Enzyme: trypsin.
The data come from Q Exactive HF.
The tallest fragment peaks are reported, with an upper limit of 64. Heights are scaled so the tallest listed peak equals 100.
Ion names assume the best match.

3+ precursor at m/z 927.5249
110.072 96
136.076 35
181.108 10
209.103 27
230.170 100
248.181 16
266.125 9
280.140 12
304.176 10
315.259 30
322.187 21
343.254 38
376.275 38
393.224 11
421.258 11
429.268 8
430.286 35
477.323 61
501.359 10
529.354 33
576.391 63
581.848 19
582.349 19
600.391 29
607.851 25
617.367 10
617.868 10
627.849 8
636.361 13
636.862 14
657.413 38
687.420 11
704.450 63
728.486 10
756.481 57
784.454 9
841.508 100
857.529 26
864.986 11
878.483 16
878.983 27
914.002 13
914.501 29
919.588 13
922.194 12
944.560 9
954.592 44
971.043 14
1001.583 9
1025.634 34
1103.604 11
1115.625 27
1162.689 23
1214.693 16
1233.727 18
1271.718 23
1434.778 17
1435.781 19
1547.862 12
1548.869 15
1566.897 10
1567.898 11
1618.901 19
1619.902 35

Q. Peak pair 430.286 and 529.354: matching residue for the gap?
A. The match is valine (V): gap 99.068, residue mass 99.068.

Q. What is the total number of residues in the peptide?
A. 23 amino acid residues.

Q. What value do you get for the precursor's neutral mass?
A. 2779.553 Da, calculated as (m/z − 1.00728) × 3.

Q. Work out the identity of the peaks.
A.
y1 +K(tmt): 376.275
y2 +T: 477.323
y3 +V: 576.391
y4 +Q: 704.450
y5 +H: 841.508
y5²⁺: 421.258
y6 +I: 954.592
y7 +A: 1025.634
y8 +H: 1162.689
y8²⁺: 581.848
y9 +A: 1233.727
y9²⁺: 617.367
y12 +GYL: 1566.897
b1 +(tmt)-I: 343.254
b2 +S: 430.286
b3 +V: 529.354
b4 +A: 600.391
b5 +G: 657.413
b6 +V: 756.481
b7 +T: 857.529
b8 +S: 944.560
b9 +G: 1001.583
b10 +N: 1115.625
b11 +V: 1214.693
b12 +G: 1271.718
b13 +Y: 1434.778
b14 +L: 1547.862
b15 +A: 1618.901
b16²⁺ +H: 878.483
b17²⁺ +A: 914.002
y4-NH3: 687.420
a1: 315.259
a3: 501.359
a6: 728.486
internal AH-CO: 181.108
internal AH: 209.103
internal HQ: 266.125
internal AHA: 280.140
internal LAH: 322.187
internal LAHA: 393.224
H immonium: 110.072
Y immonium: 136.076
cleaved tag: 230.170
y8²⁺ 13C: 582.349
y9²⁺ 13C: 617.868
b16²⁺ 13C: 878.983
b13 13C: 1435.781
b14 13C: 1548.869
y12 13C: 1567.898
b15 13C: 1619.902

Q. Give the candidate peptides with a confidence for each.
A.
* (tmt)-ISVAGVTSGNVGYLAHAIHQVTK(tmt) (prob. 0.99)